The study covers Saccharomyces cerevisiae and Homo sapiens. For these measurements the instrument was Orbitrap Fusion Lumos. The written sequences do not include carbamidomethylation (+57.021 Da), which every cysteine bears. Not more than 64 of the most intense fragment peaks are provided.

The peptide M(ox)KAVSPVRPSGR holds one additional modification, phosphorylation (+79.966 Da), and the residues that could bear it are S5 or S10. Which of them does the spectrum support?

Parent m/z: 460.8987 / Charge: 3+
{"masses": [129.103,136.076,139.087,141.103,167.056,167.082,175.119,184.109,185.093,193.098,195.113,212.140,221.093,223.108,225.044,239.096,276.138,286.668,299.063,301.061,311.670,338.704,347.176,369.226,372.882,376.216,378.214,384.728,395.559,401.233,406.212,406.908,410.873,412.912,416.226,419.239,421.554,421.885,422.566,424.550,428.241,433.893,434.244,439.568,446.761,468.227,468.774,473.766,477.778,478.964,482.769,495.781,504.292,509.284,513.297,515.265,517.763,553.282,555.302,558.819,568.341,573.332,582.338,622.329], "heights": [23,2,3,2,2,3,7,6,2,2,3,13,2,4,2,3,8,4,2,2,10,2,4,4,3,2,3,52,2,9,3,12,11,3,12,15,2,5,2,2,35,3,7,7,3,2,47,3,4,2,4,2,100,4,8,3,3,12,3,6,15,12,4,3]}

For y5++ at 286.668, y7++ at 384.728 and y4 at 416.226, S5 gives a match and placement on S10 gives none. So it is S5: M(ox)KAVS(ph)PVRPSGR.

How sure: very high
What each peak is: [(175.119, "y1"), (416.226, "y4"), (286.668, "y5++"), (384.728, "y7++"), (468.227, "y8++"), (517.763, "y9++"), (553.282, "y10++"), (276.138, "b2"), (347.176, "b3"), (555.302, "y5-NH3"), (376.216, "y7-NH3++"), (419.239, "y8-H3PO4++"), (468.774, "y9-H3PO4++"), (504.292, "y10-H3PO4++"), (568.341, "y11-H3PO4++"), (212.140, "b2-CH4SO"), (515.265, "b5-H3PO4"), (434.244, "b8-H3PO4++"), (428.241, "parent-H3PO4+++"), (439.568, "parent-CH4SO+++"), (167.082, "PS-H2O internal"), (185.093, "PS internal")]